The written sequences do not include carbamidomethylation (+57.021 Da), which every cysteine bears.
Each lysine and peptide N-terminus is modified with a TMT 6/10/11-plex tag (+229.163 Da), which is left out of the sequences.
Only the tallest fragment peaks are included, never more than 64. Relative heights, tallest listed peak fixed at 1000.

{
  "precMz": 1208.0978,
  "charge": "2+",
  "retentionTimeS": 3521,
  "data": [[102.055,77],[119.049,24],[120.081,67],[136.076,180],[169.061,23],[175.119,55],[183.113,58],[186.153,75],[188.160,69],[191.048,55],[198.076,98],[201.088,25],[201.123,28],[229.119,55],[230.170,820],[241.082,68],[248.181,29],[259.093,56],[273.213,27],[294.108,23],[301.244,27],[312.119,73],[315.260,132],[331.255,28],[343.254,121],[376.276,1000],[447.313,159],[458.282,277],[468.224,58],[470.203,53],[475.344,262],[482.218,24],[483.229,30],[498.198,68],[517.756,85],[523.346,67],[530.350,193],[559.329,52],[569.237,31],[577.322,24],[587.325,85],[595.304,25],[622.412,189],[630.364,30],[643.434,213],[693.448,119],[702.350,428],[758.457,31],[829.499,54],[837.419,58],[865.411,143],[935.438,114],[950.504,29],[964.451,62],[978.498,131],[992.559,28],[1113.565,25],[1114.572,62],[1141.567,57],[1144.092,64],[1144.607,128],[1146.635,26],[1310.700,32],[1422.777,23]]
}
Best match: LDEDYLYM[Oxidation]AYADIM[Oxidation]AK
Match probability: 99%
Other possibilities: -
PTMs: oxidation on M8 and oxidation on M14; Molecular formula: C103[13C]8H169N19[15N]2O34S2; Precursor mass error: +0.8 ppm; Share of listed intensity explained: 64%; Backbone bonds with an ion: 9 of 15; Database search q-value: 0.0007; Precursor neutral mass: 2414.181 Da; Residues the ladder does not order: M8-M14
Fragment assignments:
mz,ion
102.055,E immonium
136.076,Y immonium
201.123,int. DI-28
229.119,int. DI
230.170,cleaved tag
315.260,a1
343.254,b1
376.276,y1
447.313,y2
458.282,b2
530.350,y3-64
559.329,a3
577.322,y3-17
587.325,b3
643.434,y4-64
702.350,b4
758.457,y5-64
829.499,y6-64
837.419,a5
865.411,b5
950.504,a6
978.498,b6
992.559,y7-64
1113.565,a7
1141.567,b7

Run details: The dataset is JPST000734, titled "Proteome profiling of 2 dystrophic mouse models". Organism of origin: Mus musculus. Experimental condition: strain: C57BL/6 background; material: tibialis anterior muscle; health: mixed: healthy and Duchenne muscular dystrophy models; time: 80 weeks of age; multiplexed genotypes: wild type, mdx, mdx52 (3 mice each); fraction: IEF fraction 07. The sample was digested using trypsin. These are HCD spectra acquired on Q Exactive.